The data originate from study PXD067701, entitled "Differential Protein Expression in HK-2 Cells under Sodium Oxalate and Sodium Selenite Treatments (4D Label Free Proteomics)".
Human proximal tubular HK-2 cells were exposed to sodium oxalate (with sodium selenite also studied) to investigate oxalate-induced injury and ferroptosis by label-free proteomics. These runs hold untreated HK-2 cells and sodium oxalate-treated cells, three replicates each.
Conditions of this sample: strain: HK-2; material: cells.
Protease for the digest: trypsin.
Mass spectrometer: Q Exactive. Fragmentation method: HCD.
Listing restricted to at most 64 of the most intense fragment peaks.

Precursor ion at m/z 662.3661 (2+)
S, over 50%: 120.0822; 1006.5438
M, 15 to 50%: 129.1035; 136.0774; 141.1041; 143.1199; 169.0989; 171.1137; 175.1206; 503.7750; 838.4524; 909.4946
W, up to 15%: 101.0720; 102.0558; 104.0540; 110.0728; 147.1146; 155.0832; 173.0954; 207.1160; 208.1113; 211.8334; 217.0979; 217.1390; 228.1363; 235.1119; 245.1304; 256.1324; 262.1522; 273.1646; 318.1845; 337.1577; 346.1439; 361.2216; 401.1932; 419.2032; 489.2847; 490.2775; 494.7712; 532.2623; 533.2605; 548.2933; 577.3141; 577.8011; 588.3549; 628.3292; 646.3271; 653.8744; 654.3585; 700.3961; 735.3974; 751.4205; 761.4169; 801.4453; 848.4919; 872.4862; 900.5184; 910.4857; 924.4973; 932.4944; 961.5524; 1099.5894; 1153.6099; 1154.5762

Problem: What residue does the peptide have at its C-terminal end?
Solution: Arginine (R).

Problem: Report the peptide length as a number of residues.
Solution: 12 residues.

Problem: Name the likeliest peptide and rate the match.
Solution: GIFPASYVQVSR, 99%

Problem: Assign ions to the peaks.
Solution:
  101.0720 Imm-Q
  120.0822 Imm-F
  136.0774 Imm-Y
  141.1041 PA-CO internal
  143.1199 a_2
  169.0989 PA internal
  171.1137 b_2
  175.1206 y_1
  228.1363 VQ internal
  245.1304 y_2-NH3
  256.1324 PAS internal
  262.1522 y_2
  318.1845 b_3
  361.2216 y_3
  489.2847 y_4
  494.7712 y_9-H2O^2+
  503.7750 y_9^2+
  577.3141 y_10^2+
  588.3549 y_5
  646.3271 PASYVQ internal
  751.4205 y_6
  838.4524 y_7
  909.4946 y_8
  1006.5438 y_9
  1153.6099 y_10